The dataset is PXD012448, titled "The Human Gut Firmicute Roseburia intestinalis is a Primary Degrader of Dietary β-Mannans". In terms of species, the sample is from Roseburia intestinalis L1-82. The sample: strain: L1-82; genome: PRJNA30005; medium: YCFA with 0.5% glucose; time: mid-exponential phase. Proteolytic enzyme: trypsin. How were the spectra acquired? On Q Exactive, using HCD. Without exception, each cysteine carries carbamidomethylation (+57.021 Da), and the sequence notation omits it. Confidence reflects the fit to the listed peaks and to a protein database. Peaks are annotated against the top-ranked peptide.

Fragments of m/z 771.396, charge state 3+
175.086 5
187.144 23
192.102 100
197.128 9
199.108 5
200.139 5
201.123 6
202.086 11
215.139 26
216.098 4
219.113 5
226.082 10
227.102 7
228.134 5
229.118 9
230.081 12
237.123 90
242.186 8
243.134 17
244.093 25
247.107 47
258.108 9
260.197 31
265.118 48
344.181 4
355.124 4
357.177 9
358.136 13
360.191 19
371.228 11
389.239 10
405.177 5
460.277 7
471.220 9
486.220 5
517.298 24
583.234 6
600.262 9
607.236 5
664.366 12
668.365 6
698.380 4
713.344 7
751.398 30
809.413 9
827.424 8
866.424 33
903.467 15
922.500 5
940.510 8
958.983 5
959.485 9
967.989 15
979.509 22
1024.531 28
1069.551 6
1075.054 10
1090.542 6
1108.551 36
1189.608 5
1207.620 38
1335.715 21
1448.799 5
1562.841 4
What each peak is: 260.20 y2 +IK | 389.24 y3 +E | 460.28 y4 +A | 517.30 y5 +G | 664.37 y6 +F | 751.40 y7 +S | 866.42 y8 +D | 979.51 y9 +I | 1108.55 y10 +E | 1207.62 y11 +V | 1335.72 y12 +K | 668.37 y12 2+ | 1448.80 y13 +L | 1562.84 y14 +N | 903.47 y16 2+ +NE | 967.99 y17 2+ +E | 1024.53 y18 2+ +L | 1075.05 y19 2+ +T | 265.12 b2 +YT | 242.19 y2-H2O | 371.23 y3-H2O | 1090.54 y10-H2O | 1189.61 y11-H2O | 958.98 y17-H2O 2+ | 247.11 b2-H2O | 360.19 b3-H2O | 237.12 a2 | 187.14 internal TL-CO | 197.13 internal TL-H2O | 200.14 internal NL-CO | 201.12 internal VE-CO | 215.14 internal TL | 216.10 internal EN-CO | 226.08 internal EN-H2O | 228.13 internal NL | 229.12 internal VE | 243.13 internal LE | 244.09 internal EN | 258.11 internal GAE | 344.18 internal TLE | 357.18 internal LEN | 358.14 internal NEN | 405.18 internal FGAE | 471.22 internal NENL | 486.22 internal LENE | 959.49 y17-H2O 2+ M+1
Possible sequences:
1. YTLENENLKVEIDSFGAEIK - 0.99
Mods: none | Formula: C103H162N24O36 | Explained intensity: 79% | Backbone bonds with an ion: 17 of 19 | Residues the ladder does not order: N5-E6, I19-K20